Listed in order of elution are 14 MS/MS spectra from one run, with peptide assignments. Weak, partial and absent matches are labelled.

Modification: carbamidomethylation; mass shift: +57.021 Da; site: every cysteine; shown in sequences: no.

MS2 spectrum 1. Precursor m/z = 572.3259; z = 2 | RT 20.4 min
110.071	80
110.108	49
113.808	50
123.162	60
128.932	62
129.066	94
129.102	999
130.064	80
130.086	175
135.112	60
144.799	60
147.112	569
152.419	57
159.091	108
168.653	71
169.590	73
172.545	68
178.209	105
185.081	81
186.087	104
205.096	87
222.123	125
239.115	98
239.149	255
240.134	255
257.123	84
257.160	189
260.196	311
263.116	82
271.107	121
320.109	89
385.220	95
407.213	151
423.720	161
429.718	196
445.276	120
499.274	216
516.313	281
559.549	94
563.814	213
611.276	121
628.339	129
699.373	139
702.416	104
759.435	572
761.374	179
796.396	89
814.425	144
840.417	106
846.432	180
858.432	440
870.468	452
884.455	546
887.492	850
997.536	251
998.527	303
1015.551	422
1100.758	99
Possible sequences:
  KQQGSVANAIK (0.99)
Precursor error: -3.1 ppm
Protein: MotA/TolQ/ExbB proton channel (Fjoh_0493, A5FMP4)
Termini: one end was not made by the enzyme
Matched peaks:
129.102	y1-H2O
130.086	y1-NH3
147.112	y1
186.087	internal QG
239.149	b2-H2O
240.134	b2-NH3
257.123	internal QQ
257.160	b2
260.196	y2
385.220	b3
407.213	b8(2+)
445.276	y4
499.274	b10(2+)
516.313	y5
563.814	p-NH3(2+)
628.339	b6
699.373	b7
702.416	y7
759.435	y8
796.396	b8-NH3
870.468	y9-NH3
884.455	b9
887.492	y9
997.536	b10
998.527	y10-NH3
1015.551	y10

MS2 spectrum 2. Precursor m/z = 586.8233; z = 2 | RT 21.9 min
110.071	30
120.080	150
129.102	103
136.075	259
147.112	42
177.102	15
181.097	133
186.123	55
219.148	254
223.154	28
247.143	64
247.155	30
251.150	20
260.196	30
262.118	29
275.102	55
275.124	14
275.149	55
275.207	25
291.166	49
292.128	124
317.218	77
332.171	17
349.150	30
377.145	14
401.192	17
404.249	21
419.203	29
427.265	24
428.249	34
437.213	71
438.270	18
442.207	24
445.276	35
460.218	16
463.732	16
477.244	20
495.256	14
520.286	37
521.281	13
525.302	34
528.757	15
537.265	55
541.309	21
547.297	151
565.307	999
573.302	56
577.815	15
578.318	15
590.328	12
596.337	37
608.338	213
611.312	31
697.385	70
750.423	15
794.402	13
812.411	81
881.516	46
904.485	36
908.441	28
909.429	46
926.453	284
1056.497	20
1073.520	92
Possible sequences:
  [Acetyl]-HIGSKYQGKL (0.85)
Precursor error: -2.5 ppm
Protein: OmpA/MotB domain protein (Fjoh_0697, A5FM39)
Matched peaks:
110.071	immonium H
136.075	immonium Y
186.123	internal GK
260.196	y2
275.149	b2-H2O
292.128	internal YQ
317.218	y3
332.171	b3-H2O
349.150	internal YQG
419.203	b4-H2O
427.265	y4-H2O
428.249	y4-NH3
437.213	b4
445.276	y4
477.244	internal KYQG
521.281	b9(2+)
547.297	b5-H2O
565.307	b5
577.815	p-H2O(2+)
578.318	p-H2O(2+) iso1
608.338	y5

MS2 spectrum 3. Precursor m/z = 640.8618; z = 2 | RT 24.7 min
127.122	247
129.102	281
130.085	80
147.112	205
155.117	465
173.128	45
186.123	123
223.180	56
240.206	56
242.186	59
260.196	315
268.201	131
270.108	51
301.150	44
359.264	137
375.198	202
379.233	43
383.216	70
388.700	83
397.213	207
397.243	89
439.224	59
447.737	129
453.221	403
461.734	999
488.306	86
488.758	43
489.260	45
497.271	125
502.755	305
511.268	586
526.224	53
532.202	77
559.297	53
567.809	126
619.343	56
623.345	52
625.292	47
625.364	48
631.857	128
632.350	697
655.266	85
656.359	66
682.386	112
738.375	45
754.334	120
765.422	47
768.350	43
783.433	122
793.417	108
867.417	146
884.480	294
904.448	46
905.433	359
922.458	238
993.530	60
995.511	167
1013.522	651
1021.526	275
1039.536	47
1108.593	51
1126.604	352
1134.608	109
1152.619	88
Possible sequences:
  [Delta:H(2)C(2)]-KLETTGHEVLK (0.90)
Precursor error: -3.6 ppm
Protein: Dihydrolipoyl dehydrogenase (Fjoh_4676, A5FAU2)
Matched peaks:
127.122	a1
129.102	y1-H2O
130.085	y1-NH3
147.112	y1
155.117	b1
240.206	a2
242.186	y2-H2O
260.196	y2
268.201	b2
359.264	y3
379.233	b3-H2O
383.216	y7-H2O(2+)
388.700	b7-NH3(2+)
397.213	b7(2+)
397.243	b3
453.221	b8-NH3(2+)
461.734	b8(2+)
488.306	y4
502.755	b9-NH3(2+)
511.268	b9(2+)
559.297	b10-NH3(2+)
567.809	b10(2+)
625.364	y5
631.857	p-H2O(2+)
632.350	p-NH3(2+)
656.359	b6
682.386	y6
765.422	y7-H2O
783.433	y7
793.417	b7
884.480	y8
904.448	b8-H2O
905.433	b8-NH3
922.458	b8
993.530	a9
995.511	y9-H2O
1013.522	y9
1021.526	b9
1108.593	y10-H2O
1126.604	y10
1134.608	b10

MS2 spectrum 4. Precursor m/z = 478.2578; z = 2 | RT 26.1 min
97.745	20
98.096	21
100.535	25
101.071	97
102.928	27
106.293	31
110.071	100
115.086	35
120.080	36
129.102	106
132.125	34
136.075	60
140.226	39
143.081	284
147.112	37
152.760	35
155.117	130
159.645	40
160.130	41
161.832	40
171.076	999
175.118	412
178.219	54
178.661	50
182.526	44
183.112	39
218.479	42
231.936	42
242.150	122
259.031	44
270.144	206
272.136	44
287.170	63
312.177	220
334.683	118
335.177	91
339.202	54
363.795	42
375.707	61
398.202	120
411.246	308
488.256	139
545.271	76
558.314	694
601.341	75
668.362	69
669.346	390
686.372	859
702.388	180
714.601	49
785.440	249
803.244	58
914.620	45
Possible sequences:
  [Delta:H(2)C(2)]-SGVQFVHR (0.85)
Precursor error: -2.6 ppm
Protein: Heme A synthase (ctaA, A5FA69)
Matched peaks:
101.071	immonium Q
110.071	immonium H
120.080	immonium F
143.081	a2
171.076	b2
175.118	y1
242.150	a3
270.144	b3
312.177	y2
335.177	y5-NH3(2+)
398.202	b4
411.246	y3
545.271	b5
558.314	y4
669.346	y5-NH3
686.372	y5
785.440	y6

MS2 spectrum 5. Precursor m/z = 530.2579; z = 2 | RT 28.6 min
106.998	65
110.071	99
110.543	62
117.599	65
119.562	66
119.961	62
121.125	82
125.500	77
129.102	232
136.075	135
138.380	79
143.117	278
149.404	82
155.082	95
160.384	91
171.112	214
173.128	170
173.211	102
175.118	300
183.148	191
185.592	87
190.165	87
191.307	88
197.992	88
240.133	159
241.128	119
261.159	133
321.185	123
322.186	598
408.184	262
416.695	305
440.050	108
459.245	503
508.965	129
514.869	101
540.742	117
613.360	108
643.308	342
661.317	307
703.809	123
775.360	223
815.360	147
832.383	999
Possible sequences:
  GGLGNW[Oxidation]HFR (0.75)
Matched peaks:
110.071	immonium H
143.117	internal GL-CO
171.112	internal GL
175.118	y1
322.186	y2
408.184	y6-NH3(2+)
416.695	y6(2+)
459.245	y3
643.308	y4-H2O
661.317	y4
775.360	y5
815.360	y6-NH3
832.383	y6

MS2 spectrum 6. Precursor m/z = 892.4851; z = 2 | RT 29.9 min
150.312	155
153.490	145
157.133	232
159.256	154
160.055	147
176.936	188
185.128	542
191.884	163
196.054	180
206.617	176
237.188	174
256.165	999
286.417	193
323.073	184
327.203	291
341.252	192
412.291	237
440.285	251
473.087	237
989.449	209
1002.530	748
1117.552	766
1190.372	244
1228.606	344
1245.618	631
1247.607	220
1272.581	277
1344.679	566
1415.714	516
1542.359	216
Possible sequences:
  AIALAVQN[Deamidated]NQNLRTEK (0.85)
Precursor error: -1.8 ppm
Protein: Heavy metal efflux pump, CzcA family (Fjoh_4462, A5FBE9)
Matched peaks:
157.133	a2
185.128	b2
256.165	b3
412.291	a5
440.285	b5
1002.530	y8
1117.552	y9
1245.618	y10
1344.679	y11
1415.714	y12

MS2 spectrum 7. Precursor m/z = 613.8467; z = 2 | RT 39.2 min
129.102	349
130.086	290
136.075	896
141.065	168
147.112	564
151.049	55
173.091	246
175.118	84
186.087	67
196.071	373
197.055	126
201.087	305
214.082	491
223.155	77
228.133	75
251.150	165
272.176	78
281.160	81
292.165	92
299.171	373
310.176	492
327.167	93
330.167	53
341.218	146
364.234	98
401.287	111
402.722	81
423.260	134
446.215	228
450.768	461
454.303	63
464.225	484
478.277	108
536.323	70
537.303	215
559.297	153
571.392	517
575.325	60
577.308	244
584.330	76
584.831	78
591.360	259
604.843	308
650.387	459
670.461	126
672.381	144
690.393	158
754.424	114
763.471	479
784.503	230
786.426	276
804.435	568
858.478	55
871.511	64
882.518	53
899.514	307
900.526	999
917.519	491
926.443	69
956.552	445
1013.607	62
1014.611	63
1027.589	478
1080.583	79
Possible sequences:
  [Acetyl]-NGIHIINLYK (0.85)
Precursor error: -2.5 ppm
Protein: Small ribosomal subunit protein uS2 (rpsB, A5FJG9)
Matched peaks:
129.102	y1-H2O
130.086	y1-NH3
136.075	immonium Y
147.112	y1
186.087	a2
196.071	b2-H2O
197.055	b2-NH3
214.082	b2
223.155	internal IH-CO
228.133	internal IN
251.150	internal IH
292.165	y2-H2O
299.171	a3
310.176	y2
327.167	b3
341.218	internal IIN
364.234	internal IHI
402.722	b7(2+)
423.260	y3
446.215	b4-H2O
450.768	y7(2+)
454.303	internal IINL
464.225	b4
478.277	internal HIIN
537.303	y4
559.297	b5-H2O
577.308	b5
604.843	p-H2O(2+)
650.387	y5
672.381	b6-H2O
690.393	b6
763.471	y6
786.426	b7-H2O
804.435	b7
899.514	b8-H2O
900.526	y7
917.519	b8
1013.607	y8
1014.611	y8 iso1
1080.583	b9

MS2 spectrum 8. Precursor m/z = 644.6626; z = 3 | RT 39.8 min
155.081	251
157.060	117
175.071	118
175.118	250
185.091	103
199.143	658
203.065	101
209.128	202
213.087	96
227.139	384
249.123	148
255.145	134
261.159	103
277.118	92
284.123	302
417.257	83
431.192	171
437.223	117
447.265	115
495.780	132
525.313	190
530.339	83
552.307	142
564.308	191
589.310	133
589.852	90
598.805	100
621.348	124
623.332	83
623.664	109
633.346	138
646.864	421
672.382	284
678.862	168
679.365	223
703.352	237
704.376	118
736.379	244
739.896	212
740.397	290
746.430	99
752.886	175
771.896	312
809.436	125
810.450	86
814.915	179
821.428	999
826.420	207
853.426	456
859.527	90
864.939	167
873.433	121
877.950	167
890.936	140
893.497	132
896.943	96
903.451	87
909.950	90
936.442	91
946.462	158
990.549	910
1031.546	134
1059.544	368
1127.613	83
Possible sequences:
  [Delta:H(2)C(2)]-LSYADDRVIHFGM[Oxidation]IPR (0.85)
Precursor error: -3.3 ppm
Protein: Mg-chelatase subunit ChlI-like protein (Fjoh_4336, A5FBS5)
Matched peaks:
175.118	y1
199.143	a2
209.128	b2-H2O
227.139	b2
255.145	y2-NH3
437.223	y7(2+)
525.313	y5-CH4SO
589.310	y5
598.805	b10(2+)
621.348	y10(2+)
623.332	p-CH4SO(3+)
623.664	p-CH4SO(3+) iso1
646.864	y11-CH4SO(2+)
672.382	y6-CH4SO
678.862	y11(2+)
679.365	y11(2+) iso1
736.379	y6
739.896	y13-CH4SO(2+)
740.397	y13-CH4SO(2+) iso1
771.896	y13(2+)
809.436	y7-CH4SO
821.428	y14-CH4SO(2+)
853.426	y14(2+)
864.939	y15-CH4SO(2+)
873.433	y7
896.943	y15(2+)
946.462	b8
1031.546	a9
1059.544	b9

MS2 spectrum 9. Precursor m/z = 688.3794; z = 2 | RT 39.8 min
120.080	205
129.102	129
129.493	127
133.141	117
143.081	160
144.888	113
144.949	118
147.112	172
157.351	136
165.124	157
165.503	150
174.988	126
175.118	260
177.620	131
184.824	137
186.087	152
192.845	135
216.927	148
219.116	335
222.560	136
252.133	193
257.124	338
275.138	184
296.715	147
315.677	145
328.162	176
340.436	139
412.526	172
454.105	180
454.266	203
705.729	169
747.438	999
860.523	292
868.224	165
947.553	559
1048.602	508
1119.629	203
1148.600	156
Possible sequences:
  AANATSLPATALFK (0.99)
Precursor error: -4.7 ppm
Protein: Hypothetical lipoprotein (Fjoh_0092, A5FNU6)
Termini: one end was not made by the enzyme
Matched peaks:
120.080	immonium F
129.102	y1-H2O
143.081	b2
147.112	y1
186.087	internal AN
257.124	b3
328.162	b4
454.266	internal PATAL
747.438	y7
860.523	y8
947.553	y9
1048.602	y10
1119.629	y11

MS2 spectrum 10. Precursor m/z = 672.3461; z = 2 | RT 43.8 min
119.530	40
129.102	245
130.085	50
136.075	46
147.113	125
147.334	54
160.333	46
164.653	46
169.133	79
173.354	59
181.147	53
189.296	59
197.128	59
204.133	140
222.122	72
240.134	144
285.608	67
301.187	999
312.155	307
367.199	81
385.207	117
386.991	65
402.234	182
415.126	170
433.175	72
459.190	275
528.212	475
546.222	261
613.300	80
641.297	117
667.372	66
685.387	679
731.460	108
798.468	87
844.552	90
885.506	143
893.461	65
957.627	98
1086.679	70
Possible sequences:
  [Delta:H(2)C(2)]-LGDM[Oxidation]SLPSVTPGK (0.90)
Precursor error: -1.9 ppm
Protein: Glutamate dehydrogenase (Fjoh_0709, A5FM17)
Matched peaks:
129.102	y1-H2O
130.085	y1-NH3
147.113	y1
169.133	a2
197.128	b2
204.133	y2
301.187	y3
312.155	b3
385.207	y4-NH3
402.234	y4
459.190	b4
528.212	b5-H2O
546.222	b5
641.297	b6-H2O
667.372	y7-H2O
685.387	y7
798.468	y8
885.506	y9

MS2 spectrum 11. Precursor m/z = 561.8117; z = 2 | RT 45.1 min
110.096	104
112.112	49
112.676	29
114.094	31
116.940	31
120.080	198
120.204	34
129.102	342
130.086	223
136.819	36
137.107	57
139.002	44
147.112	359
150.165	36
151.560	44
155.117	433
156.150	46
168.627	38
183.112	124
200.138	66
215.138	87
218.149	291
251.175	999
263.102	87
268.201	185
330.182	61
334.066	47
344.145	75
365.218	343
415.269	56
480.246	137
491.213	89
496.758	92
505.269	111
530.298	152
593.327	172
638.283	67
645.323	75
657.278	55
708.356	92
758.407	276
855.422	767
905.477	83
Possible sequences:
  [Delta:H(2)C(2)]-LKFDIDFAK (0.90)
Precursor error: -2.9 ppm
Protein: DNA topoisomerase (ATP-hydrolyzing) (Fjoh_2475, A5FH14)
Matched peaks:
112.112	a1
120.080	immonium F
129.102	y1-H2O
130.086	y1-NH3
147.112	y1
200.138	y2-H2O
218.149	y2
251.175	b2-NH3
263.102	internal FD
268.201	b2
344.145	internal DID
365.218	y3
415.269	b3
480.246	y4
491.213	internal FDID
530.298	b4
593.327	y5
708.356	y6
758.407	b6
855.422	y7
905.477	b7

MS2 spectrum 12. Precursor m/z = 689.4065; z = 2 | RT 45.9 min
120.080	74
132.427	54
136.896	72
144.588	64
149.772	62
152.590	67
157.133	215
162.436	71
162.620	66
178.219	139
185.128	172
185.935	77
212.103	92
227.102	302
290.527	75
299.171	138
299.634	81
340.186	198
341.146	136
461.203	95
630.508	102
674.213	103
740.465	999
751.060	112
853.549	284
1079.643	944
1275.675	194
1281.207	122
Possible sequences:
  IANPELPLEIIR (0.90)
Precursor error: -3.1 ppm
Protein: Nickel-dependent hydrogenase, large subunit (Fjoh_3907, A5FD05)
Termini: one end was not made by the enzyme
Matched peaks:
157.133	a2
185.128	b2
212.103	internal NP
227.102	internal PE
299.171	b3
340.186	internal PEL
341.146	internal NPE
740.465	y6
853.549	y7
1079.643	y9

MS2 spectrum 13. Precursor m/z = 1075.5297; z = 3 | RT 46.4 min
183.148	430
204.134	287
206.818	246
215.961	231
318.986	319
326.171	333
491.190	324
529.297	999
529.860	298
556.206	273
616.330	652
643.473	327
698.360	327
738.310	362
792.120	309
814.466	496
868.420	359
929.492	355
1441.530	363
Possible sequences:
  AKYDNYIN[Deamidated]GKFTAPITGEYFDVVSPIDGK selected as M+1 (0.60)
Matched peaks:
204.134	y2
326.171	internal PID
529.297	y5
556.206	internal YDNY
616.330	y6
738.310	b6-NH3
814.466	y8
868.420	b7
929.492	y9

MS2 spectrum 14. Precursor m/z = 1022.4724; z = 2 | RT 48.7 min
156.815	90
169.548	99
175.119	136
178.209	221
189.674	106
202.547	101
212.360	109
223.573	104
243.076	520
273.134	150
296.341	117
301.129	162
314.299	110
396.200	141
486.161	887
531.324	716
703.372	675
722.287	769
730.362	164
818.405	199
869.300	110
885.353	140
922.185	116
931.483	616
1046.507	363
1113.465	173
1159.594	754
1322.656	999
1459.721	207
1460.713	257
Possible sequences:
  YGAGDVHYLDLDGDGVISR, carrying a sodium ion in place of a proton (+21.982 Da) at an undetermined site (0.90)
Protein: SusC-like TonB-dependent receptor (Fjoh_4814, A5FAF5)
Matched peaks:
175.119	y1
273.134	internal HY-CO
301.129	internal HY
486.161	b5
531.324	y5
703.372	y7
722.287	b7
730.362	y13(2+)
818.405	y8
885.353	b8
931.483	y9
1046.507	y10
1113.465	b10
1159.594	y11
1322.656	y12
1459.721	y13
1460.713	y13 iso1

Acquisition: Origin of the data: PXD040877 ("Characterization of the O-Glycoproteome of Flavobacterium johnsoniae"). Organism of origin: Flavobacterium johnsoniae UW101. Cells fractionated into membrane, soluble and culture fluid; SDS-PAGE, 12 gel bands excised, in-gel trypsin digestion; label-free LC-MS/MS on Orbitrap Fusion Lumos. The sample: strain: UW101; extract: SDS-PAGE gel bands, trypsin digest. Protease used: trypsin. Instrument: Orbitrap Fusion Lumos.